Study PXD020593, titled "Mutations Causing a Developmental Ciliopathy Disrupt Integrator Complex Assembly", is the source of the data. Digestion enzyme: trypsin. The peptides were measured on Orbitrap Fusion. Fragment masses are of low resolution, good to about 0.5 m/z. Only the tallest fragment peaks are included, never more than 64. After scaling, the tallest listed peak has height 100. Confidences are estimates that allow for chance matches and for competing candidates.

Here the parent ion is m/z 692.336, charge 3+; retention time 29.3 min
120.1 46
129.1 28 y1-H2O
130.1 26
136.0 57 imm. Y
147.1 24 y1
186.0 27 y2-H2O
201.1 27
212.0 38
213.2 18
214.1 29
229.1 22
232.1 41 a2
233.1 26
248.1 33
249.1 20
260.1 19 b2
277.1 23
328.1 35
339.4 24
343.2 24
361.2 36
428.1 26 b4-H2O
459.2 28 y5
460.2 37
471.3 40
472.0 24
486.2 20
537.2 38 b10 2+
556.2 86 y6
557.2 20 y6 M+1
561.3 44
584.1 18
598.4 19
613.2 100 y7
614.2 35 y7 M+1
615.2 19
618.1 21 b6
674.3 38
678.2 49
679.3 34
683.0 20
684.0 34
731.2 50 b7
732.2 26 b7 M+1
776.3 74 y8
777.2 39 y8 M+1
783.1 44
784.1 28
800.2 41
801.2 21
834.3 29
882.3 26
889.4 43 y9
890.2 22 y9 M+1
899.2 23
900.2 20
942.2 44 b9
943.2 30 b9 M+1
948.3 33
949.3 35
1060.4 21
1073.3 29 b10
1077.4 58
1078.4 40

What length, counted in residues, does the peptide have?
20 residues.

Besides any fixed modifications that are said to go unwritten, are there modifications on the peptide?
Yes, record carbamidomethylation on C1.

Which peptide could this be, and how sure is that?
1. C(cam)VEGGDLPNMLLYGPPGTGK - 0.99

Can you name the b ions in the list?
b2, b6, b7, b9 and b10.